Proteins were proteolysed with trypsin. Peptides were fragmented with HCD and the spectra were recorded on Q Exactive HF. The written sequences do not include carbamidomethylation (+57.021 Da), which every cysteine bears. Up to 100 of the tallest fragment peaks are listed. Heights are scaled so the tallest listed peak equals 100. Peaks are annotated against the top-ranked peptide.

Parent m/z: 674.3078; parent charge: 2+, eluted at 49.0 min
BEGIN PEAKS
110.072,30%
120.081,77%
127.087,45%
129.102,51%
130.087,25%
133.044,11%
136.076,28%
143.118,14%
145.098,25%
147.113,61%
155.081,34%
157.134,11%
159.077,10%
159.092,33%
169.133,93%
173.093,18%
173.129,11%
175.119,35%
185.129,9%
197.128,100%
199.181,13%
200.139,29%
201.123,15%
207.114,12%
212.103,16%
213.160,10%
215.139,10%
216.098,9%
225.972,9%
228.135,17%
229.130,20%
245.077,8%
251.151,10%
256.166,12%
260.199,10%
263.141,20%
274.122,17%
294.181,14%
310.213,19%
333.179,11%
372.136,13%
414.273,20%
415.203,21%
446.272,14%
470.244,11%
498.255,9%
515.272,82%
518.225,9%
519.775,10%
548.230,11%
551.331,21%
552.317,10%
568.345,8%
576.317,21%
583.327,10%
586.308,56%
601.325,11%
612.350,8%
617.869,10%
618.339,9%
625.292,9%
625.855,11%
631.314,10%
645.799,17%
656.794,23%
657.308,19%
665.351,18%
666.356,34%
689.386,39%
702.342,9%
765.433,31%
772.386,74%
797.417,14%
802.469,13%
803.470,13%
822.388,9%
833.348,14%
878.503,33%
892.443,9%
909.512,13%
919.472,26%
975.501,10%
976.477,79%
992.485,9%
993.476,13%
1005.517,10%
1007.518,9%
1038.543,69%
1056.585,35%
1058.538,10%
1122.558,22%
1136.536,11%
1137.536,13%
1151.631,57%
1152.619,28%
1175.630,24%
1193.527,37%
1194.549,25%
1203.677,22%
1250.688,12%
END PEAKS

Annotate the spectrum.
F immonium = 120.081 | a2 = 127.087 | C(cam) immonium = 133.044 | b2 = 155.081 | W immonium = 159.092 | y1 = 175.119 | b3 = 212.103 | b4 = 372.136 | y4-NH3 = 498.255 | y4 = 515.272 | y5 = 586.308 | y11 2+ = 645.799 | y6 = 772.386 | b8 = 833.348 | y7 = 919.472 | y8 = 976.477 | y10 = 1193.527

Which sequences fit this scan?
GPGCGFWAPGWR
Chance of being right: 0.99

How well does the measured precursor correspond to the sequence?
m/z calculated: 674.3062. Resulting error: +2.4 ppm.